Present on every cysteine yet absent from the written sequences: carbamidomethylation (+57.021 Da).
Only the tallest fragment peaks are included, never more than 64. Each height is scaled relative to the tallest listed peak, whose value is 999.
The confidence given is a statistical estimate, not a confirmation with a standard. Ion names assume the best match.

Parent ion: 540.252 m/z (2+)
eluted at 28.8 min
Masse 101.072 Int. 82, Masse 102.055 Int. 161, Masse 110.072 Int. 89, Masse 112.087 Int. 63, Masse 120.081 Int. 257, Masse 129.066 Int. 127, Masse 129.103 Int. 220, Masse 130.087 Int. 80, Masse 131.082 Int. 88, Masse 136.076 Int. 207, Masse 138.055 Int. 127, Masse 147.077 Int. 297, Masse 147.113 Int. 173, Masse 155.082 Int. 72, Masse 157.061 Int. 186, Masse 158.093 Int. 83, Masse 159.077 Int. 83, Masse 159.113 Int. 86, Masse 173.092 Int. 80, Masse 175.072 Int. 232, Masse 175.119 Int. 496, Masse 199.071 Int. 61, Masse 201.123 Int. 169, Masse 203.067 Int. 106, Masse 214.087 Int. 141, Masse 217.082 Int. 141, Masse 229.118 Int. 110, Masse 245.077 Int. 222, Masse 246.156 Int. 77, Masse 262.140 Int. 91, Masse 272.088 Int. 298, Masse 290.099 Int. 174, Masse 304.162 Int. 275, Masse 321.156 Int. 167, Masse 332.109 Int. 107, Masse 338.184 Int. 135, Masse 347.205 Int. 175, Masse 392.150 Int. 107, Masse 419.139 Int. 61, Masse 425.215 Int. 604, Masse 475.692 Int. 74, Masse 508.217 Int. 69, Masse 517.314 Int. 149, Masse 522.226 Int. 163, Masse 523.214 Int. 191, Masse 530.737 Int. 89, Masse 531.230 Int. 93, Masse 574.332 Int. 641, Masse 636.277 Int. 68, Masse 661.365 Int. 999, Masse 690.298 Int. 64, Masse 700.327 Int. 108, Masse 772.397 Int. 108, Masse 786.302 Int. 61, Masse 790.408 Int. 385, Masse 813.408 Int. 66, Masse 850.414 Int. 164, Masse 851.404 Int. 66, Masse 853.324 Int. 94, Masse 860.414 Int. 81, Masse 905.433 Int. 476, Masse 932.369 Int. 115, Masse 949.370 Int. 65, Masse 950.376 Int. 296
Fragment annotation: 661.365 y_7; 574.332 y_6; 175.119 y_1; 905.433 y_9; 790.408 y_8; 272.088 b_3-H2O; 147.077 a_2; 175.072 b_2; 245.077 DE internal; 157.061 b_2-H2O; 347.205 y_3; 290.099 b_3; 102.055 imm(E); 517.314 y_5; 217.082 ES internal; 772.397 y_8-H2O; 332.109 SDE internal; 203.067 SD internal; 158.093 y_1-NH3; 173.092 TA internal; 246.156 y_2; 155.082 TA-H2O internal; 112.087 imm(R-NH3); 419.139 b_4; 199.071 ES-H2O internal
Top candidate: SSDESGGLTAR
How sure: 0.99
Could also be: -
Chemical formula: C41H70N14O20
Calculated monoisotopic mass: 1078.4891 Da
Matched intensity: 52%
Backbone bonds with an ion: 8 of 10
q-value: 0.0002
Protein match: LEM domain-containing protein 2 (LEMD2, A0A8V1AFN1)
Protein's organism: Gallus gallus
Observed mass: 1078.489 Da
Cleavage: one end was not made by the enzyme
Residues the ladder does not order: G7-L8

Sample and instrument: enzyme=trypsin. Which instrument and fragmentation? Q Exactive and HCD.